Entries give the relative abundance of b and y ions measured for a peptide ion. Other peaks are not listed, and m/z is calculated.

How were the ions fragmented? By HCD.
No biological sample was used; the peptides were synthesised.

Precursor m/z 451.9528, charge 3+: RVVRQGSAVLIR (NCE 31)
[175.12,811] [y1]
[201.15,16] [y3++]
[250.68,32] [y4++]
[256.18,352] [b2]
[288.20,110] [y2]
[320.21,60] [b5++]
[348.72,30] [b6++]
[355.25,100] [b3]
[392.23,36] [b7++]
[401.29,324] [y3]
[427.75,119] [b8++]
[477.29,492] [b9++]
[500.36,278] [y4]
[511.35,69] [b4]
[533.83,1000] [b10++]
[549.84,167] [y10++]
[571.39,217] [y5]
[590.37,447] [b11++]
[599.37,391] [y11++]
[639.40,49] [b5]
[658.42,82] [y6]
[715.45,131] [y7]
[843.50,87] [y8]
[953.56,12] [b9]
[1066.65,10] [b10]

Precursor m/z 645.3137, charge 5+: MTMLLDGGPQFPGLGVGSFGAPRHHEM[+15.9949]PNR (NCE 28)
[175.12,78] [y1]
[233.10,132] [b2]
[364.14,104] [b3]
[386.21,48] [y3]
[400.18,50] [y6++]
[477.22,114] [b4]
[517.91,52] [y13+++]
[533.25,60] [y4]
[536.92,125] [y14+++]
[569.94,43] [y15+++]
[588.95,142] [y16+++]
[590.30,104] [b5]
[595.29,154] [y9++]
[626.64,63] [y17+++]
[630.80,32] [y10++]
[645.65,252] [y18+++]
[659.32,351] [y11++]
[678.00,1000] [y19+++]
[705.33,54] [b6]
[727.03,113] [y20+++]
[732.85,166] [y12++]
[776.37,157] [y13++]
[804.88,693] [y14++]
[819.37,114] [b8]
[854.41,146] [y15++]
[854.42,146] [b25+++]
[882.92,381] [y16++]
[916.43,32] [b9]
[939.46,95] [y17++]
[967.97,197] [y18++]
[1016.50,102] [y19++]
[1044.49,122] [b10]
[1191.55,23] [b11]

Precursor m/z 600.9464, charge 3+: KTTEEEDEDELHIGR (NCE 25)
[175.12,33] [y1]
[230.15,134] [b2]
[232.14,336] [y2]
[241.65,352] [y4++]
[298.19,294] [y5++]
[331.20,26] [b3]
[345.22,396] [y3]
[362.71,253] [y6++]
[417.18,11] [b7++]
[420.22,164] [y7++]
[460.24,70] [b4]
[481.70,17] [b8++]
[482.28,662] [y4]
[484.74,336] [y8++]
[539.21,76] [b9++]
[542.26,118] [y9++]
[589.28,313] [b5]
[595.37,210] [y5]
[603.74,106] [b10++]
[606.78,139] [y10++]
[660.28,15] [b11++]
[671.30,257] [y11++]
[718.33,67] [b6]
[724.41,85] [y6]
[728.81,332] [b12++]
[735.82,171] [y12++]
[785.35,116] [b13++]
[786.34,753] [y13++]
[813.86,19] [b14++]
[833.35,193] [b7]
[836.87,1000] [y14++]
[839.44,83] [y7]
[962.39,77] [b8]
[968.48,43] [y8]
[1077.42,166] [b9]
[1083.51,45] [y9]
[1206.46,205] [b10]
[1212.55,32] [y10]
[1319.55,104] [b11]
[1341.59,24] [y11]
[1470.63,12] [y12]

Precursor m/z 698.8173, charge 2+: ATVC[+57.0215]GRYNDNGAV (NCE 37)
[118.09,575] [y1]
[173.09,744] [b2]
[189.12,387] [y2]
[645.31,178] [b6]
[922.42,370] [b8]
[965.44,603] [y9]
[1037.45,1000] [b9]
[1125.47,676] [y10]
[1151.49,187] [b10]
[1208.51,395] [b11]
[1224.54,369] [y11]

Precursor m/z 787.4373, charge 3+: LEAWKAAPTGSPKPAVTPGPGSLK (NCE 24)
[147.11,102] [y1]
[243.13,314] [b2]
[314.17,340] [b3]
[500.25,254] [b4]
[512.30,183] [y11++]
[624.87,181] [y13++]
[655.38,538] [y7]
[756.43,185] [y8]
[770.42,306] [b7]
[795.95,550] [y17++]
[831.46,445] [y18++]
[853.47,230] [b17++]
[866.98,957] [y19++]
[867.47,1000] [b8]
[931.03,592] [y20++]
[1023.58,973] [y11]
[1024.07,131] [y21++]
[1059.59,264] [y22++]
[1112.57,301] [b11]

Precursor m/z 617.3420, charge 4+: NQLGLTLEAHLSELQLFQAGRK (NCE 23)
[147.11,11] [y1]
[243.11,422] [b2]
[353.70,12] [y6++]
[356.19,145] [b3]
[410.25,9] [y7++]
[413.21,20] [b4]
[431.27,12] [y4]
[533.30,22] [y14+++]
[559.33,12] [y5]
[576.31,31] [y15+++]
[595.83,11] [b11++]
[614.01,49] [y16+++]
[627.35,9] [b6]
[638.85,19] [y11++]
[639.35,31] [b12++]
[647.69,163] [y17+++]
[685.38,99] [y18+++]
[695.40,19] [y12++]
[704.39,794] [y19+++]
[706.40,22] [y6]
[742.09,1000] [y20+++]
[760.41,17] [b14++]
[763.93,25] [y13++]
[799.44,35] [y14++]
[819.48,21] [y7]
[824.44,12] [b15++]
[863.97,44] [y15++]
[869.47,14] [b8]
[920.51,23] [y16++]
[971.03,27] [y17++]

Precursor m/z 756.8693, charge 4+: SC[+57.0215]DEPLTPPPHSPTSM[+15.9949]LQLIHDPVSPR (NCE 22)
[175.12,9] [y1]
[248.07,373] [b2]
[363.10,199] [b3]
[404.21,23] [y7++]
[460.75,13] [y8++]
[492.14,405] [b4]
[555.32,68] [y5]
[589.19,11] [b5]
[616.27,16] [b11++]
[659.79,11] [b12++]
[670.35,21] [y6]
[676.68,24] [y18+++]
[702.28,47] [b6]
[709.03,62] [y19+++]
[741.38,1000] [y20+++]
[775.07,148] [y21+++]
[803.32,190] [b7]
[807.41,36] [y7]
[812.76,16] [y22+++]
[845.11,653] [y23+++]
[853.95,35] [y15++]
[888.13,38] [y24+++]
[926.47,198] [y25+++]
[1014.52,24] [y18++]
[1063.05,25] [y19++]
[1111.57,60] [y20++]

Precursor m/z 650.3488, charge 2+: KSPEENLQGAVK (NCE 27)
[147.11,108] [y1]
[216.13,194] [b2]
[246.18,67] [y2]
[313.19,4] [b3]
[317.22,16] [y3]
[374.24,72] [y4]
[442.23,14] [b4]
[463.73,4] [b8++]
[492.24,37] [b9++]
[494.26,4] [y9++]
[502.30,42] [y5]
[527.76,26] [b10++]
[542.79,1000] [y10++]
[571.27,17] [b5]
[577.30,31] [b11++]
[586.30,297] [y11++]
[615.38,27] [y6]
[685.32,7] [b6]
[729.43,64] [y7]
[858.47,99] [y8]
[926.46,28] [b8]
[983.48,14] [b9]
[987.51,54] [y9]
[1054.52,69] [b10]
[1084.56,447] [y10]
[1153.58,102] [b11]
[1171.60,200] [y11]

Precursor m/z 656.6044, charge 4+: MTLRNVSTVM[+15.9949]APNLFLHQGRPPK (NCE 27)
[147.11,56] [y1]
[171.11,35] [y3++]
[233.10,48] [b2]
[244.17,40] [y2]
[249.16,41] [y4++]
[341.22,52] [y3]
[358.20,48] [b6++]
[401.72,43] [b7++]
[452.24,71] [b8++]
[468.60,143] [y12+++]
[501.77,53] [b9++]
[541.29,145] [y14+++]
[554.34,68] [y5]
[574.32,159] [y15+++]
[575.29,122] [b10++]
[608.00,35] [y16+++]
[616.32,76] [b5]
[682.40,46] [y6]
[702.40,763] [y12++]
[715.39,172] [b6]
[737.92,473] [y13++]
[772.90,40] [b14++]
[797.77,91] [y21+++]
[802.42,158] [b7]
[811.44,1000] [y14++]
[819.46,78] [y7]
[831.46,92] [y22+++]
[860.97,152] [y15++]
[903.47,224] [b8]
[911.49,160] [y16++]
[955.01,58] [y17++]
[1002.54,143] [b9]

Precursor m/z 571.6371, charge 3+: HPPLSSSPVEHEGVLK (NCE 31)
[147.11,977] [y1]
[235.12,1000] [b2]
[260.20,230] [y2]
[341.70,242] [y6++]
[402.21,150] [b8++]
[406.22,102] [y7++]
[416.29,113] [y4]
[504.28,601] [y9++]
[516.26,130] [b10++]
[545.33,199] [y5]
[634.83,140] [y12++]
[649.31,290] [b12++]
[677.82,232] [b13++]
[682.39,431] [y6]
[706.35,552] [b7]
[727.36,498] [b14++]
[739.90,439] [y14++]
[783.90,195] [b15++]
[788.42,927] [y15++]
[811.43,420] [y7]
[902.47,164] [b9]
[1007.55,188] [y9]

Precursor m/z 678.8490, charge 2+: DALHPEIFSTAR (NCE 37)
[175.12,111] [y1]
[187.07,60] [b2]
[246.16,18] [y2]
[300.16,19] [b3]
[347.20,15] [y3]
[412.22,2] [y7++]
[434.24,33] [y4]
[437.21,118] [b4]
[460.75,46] [y8++]
[529.27,62] [y9++]
[534.27,6] [b5]
[556.27,6] [b10++]
[581.30,60] [y5]
[585.82,2] [y10++]
[621.34,7] [y11++]
[663.31,10] [b6]
[694.39,112] [y6]
[776.39,10] [b7]
[823.43,74] [y7]
[920.48,1000] [y8]
[923.46,4] [b8]
[1010.49,2] [b9]
[1057.54,55] [y9]
[1170.63,5] [y10]

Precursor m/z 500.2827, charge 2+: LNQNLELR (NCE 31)
[175.12,697] [y1]
[228.13,381] [b2]
[288.20,466] [y2]
[356.19,97] [b3]
[386.72,109] [y6++]
[417.25,453] [y3]
[443.74,163] [y7++]
[470.24,81] [b4]
[530.33,420] [y4]
[644.37,804] [y5]
[772.43,1000] [y6]
[886.47,432] [y7]

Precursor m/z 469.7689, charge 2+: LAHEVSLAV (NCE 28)
[118.09,1000] [y1]
[185.13,53] [b2]
[189.12,754] [y2]
[275.65,3] [b5++]
[302.21,13] [y3]
[319.17,31] [b6++]
[322.19,115] [b3]
[375.71,40] [b7++]
[389.24,4] [y4]
[411.23,39] [b8++]
[451.23,274] [b4]
[550.30,374] [b5]
[637.33,688] [b6]
[750.41,545] [b7]
[821.45,622] [b8]
[825.45,12] [y8]

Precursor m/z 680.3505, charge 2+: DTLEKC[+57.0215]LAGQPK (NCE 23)
[147.11,210] [y1]
[217.08,143] [b2]
[244.17,1000] [y2]
[429.25,225] [y4]
[459.21,269] [b4]
[500.28,127] [y5]
[515.77,253] [y9++]
[572.31,245] [y10++]
[622.84,702] [y11++]
[773.40,427] [y7]
[860.42,184] [b7]
[901.49,194] [y8]
[1030.54,127] [y9]
[1116.54,392] [b10]